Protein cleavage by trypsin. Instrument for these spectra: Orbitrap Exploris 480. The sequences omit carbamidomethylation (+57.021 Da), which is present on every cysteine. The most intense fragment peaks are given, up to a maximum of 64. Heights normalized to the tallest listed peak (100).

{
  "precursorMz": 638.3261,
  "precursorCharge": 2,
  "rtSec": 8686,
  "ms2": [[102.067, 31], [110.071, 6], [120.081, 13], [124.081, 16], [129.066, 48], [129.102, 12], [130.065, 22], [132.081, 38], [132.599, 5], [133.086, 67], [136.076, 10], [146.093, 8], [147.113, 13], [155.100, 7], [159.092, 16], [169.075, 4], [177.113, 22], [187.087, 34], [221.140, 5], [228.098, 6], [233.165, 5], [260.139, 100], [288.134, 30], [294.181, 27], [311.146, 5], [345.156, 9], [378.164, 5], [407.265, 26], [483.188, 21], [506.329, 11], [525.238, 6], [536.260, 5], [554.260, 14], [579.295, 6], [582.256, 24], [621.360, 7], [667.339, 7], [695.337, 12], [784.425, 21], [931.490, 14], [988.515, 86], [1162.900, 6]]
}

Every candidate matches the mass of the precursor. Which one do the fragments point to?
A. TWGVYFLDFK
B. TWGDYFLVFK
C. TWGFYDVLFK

(C)

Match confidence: very high, 99%
Matched peaks: 120.081 = imm. F; 129.102 = y1-18; 136.076 = imm. Y; 147.113 = y1; 159.092 = imm. W; 260.139 = a2; 288.134 = b2; 294.181 = y2; 345.156 = b3; 378.164 = int(YDV); 407.265 = y3; 483.188 = int(GFYD); 506.329 = y4; 525.238 = int(FYDV); 621.360 = y5; 784.425 = y6; 931.490 = y7; 988.515 = y8